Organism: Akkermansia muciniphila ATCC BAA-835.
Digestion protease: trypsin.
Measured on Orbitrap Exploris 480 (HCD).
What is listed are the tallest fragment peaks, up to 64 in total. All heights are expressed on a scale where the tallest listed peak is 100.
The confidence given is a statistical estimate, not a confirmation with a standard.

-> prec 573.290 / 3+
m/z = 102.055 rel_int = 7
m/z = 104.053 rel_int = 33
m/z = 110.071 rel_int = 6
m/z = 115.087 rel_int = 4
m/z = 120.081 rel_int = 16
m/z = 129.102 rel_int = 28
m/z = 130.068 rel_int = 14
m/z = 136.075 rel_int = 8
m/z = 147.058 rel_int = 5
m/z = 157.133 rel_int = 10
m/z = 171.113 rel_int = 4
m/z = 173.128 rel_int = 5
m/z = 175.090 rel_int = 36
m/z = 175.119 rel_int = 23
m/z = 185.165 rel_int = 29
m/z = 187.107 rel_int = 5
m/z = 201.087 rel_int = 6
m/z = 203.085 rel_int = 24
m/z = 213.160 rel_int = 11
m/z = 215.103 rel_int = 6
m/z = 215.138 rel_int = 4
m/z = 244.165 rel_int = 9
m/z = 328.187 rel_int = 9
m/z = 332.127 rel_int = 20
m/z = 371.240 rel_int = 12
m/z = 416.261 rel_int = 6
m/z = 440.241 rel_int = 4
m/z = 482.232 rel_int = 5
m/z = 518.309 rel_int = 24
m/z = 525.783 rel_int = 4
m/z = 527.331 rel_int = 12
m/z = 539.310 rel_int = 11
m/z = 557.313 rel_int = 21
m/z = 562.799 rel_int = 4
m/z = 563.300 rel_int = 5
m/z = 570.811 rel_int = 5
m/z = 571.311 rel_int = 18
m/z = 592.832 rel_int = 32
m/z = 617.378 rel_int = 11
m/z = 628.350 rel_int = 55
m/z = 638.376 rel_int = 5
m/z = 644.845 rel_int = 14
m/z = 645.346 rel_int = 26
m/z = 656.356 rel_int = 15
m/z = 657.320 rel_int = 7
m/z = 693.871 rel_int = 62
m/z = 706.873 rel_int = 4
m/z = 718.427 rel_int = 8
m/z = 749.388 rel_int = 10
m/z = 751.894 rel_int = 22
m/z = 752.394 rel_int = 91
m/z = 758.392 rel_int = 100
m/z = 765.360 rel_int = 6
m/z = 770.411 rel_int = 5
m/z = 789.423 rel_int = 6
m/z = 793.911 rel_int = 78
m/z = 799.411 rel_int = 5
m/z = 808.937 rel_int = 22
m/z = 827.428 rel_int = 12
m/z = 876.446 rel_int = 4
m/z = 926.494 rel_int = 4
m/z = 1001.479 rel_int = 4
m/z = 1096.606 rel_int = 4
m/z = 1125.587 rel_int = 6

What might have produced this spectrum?
MAEMAAGLMREPAALR
Conf.: very high, 99%
Could also be: nothing close

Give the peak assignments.
  102.055 Imm-E
  104.053 Imm-M
  171.113 internal GL
  175.090 a2+
  175.119 y1+
  201.087 internal AE
  203.085 b2+
  332.127 b3+
  527.331 y5+
  557.313 y10++
  592.832 y11++
  628.350 y12++
  693.871 y13++
  749.388 y14-H2O++
  758.392 y14++
  793.911 y15++
  926.494 y8-NH3+

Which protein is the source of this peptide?
Glycosyl transferase group 1 (Amuc_2090, B2UPM1), residues 345 to 360.

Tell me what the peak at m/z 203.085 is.
What appears at m/z 203.085 is b2+, namely the first 2 residues (MA), charge 1+.

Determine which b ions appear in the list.
b2 and b3.

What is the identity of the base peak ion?
m/z 758.392 is y14++: the last 14 residues (EMAAGLMREPAALR), charge 2+.